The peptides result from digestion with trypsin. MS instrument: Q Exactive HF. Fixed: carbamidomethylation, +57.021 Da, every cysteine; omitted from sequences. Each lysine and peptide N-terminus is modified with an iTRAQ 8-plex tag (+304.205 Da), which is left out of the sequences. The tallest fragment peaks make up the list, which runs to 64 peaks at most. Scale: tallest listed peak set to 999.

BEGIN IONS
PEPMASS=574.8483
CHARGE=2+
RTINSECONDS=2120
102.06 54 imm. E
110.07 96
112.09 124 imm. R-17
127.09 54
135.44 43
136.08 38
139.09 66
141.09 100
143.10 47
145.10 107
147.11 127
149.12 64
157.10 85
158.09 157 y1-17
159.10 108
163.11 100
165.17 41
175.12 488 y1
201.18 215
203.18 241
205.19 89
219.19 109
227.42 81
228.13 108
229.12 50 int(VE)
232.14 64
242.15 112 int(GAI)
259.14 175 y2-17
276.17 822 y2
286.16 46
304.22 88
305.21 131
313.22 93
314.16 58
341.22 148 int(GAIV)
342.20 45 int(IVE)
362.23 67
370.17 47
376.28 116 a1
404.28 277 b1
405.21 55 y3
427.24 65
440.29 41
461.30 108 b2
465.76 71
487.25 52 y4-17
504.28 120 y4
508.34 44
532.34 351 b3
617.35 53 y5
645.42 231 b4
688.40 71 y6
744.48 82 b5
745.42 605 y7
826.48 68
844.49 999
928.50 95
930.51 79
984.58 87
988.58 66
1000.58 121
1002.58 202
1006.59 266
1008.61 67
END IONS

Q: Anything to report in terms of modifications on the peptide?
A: Modifications to report: none.

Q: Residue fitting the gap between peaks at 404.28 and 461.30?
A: The two peaks differ by 57.02; this matches glycine (G), residue mass 57.02.

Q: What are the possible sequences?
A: {"VGAIVETR": "99%"}

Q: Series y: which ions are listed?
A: y1, y2, y3, y4, y5, y6 and y7.

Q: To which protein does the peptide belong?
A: AT-rich interactive domain-containing protein 4A (ARID4A, A0A452FIV6), residues 61 to 68; it is shared, with other genes numbering 1.

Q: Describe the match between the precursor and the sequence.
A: m/z calculated: 574.8507. Resulting error: -4.1 ppm.

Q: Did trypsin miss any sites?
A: No missed sites.